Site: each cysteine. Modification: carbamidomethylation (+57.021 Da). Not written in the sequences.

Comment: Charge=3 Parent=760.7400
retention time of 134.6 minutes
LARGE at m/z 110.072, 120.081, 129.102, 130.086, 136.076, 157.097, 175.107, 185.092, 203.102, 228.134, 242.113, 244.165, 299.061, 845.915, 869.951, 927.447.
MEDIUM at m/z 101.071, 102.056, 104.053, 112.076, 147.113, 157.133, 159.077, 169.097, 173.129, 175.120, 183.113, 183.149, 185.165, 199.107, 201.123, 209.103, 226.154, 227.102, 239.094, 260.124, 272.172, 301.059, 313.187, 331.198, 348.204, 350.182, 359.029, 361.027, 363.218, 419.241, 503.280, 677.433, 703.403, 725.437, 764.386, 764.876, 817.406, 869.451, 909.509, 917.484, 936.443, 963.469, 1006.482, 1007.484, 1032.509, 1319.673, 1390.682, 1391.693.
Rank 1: TTGVAIPLHASSLDDVSLASTPK 0.98
Mods: none; Molecular formula: C99H166N26O35; Monoisotopic mass: 2279.2009 Da; Bonds covered: 12 of 22; Source protein: Nucleoprotein TPR (TPR, P12270); Residues: 621-643; Neutral mass: 2279.198 Da; Residues the ladder does not order: V4-I6, P7-L8, S11-L13, D15-V16, S17-L18, A19-T21
Fragment annotation: y1 +K (147.113); y2 +P (244.165); y5 +AST (503.280); y7 +SL (703.403); y9 +DV (917.484); y10 +D (1032.509); y13 +SSL (1319.673); y14 +A (1390.682); y15^2 +H (764.386); y17^2 +PL (869.451); b2 +TT (203.102); b3 +G (260.124); y1-H2O (129.102); y1-NH3 (130.086); y2-H2O (226.154); b2-H2O (185.092); b3-H2O (242.113); a2 (175.107); int(GVA) (228.134); int(PLH) (348.204); int(PLHA) (419.241); imm(H) (110.072); y17^2 isotope (869.951); y14 isotope (1391.693)

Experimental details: The sample was taken from Homo sapiens. Sample details: material: peripheral blood mononuclear cells; treatment: inflammatory stimulation plus dexamethasone; extract: nuclear proteins; method: Q Exactive LC-MS/MS. The experiment used HCD for fragmentation.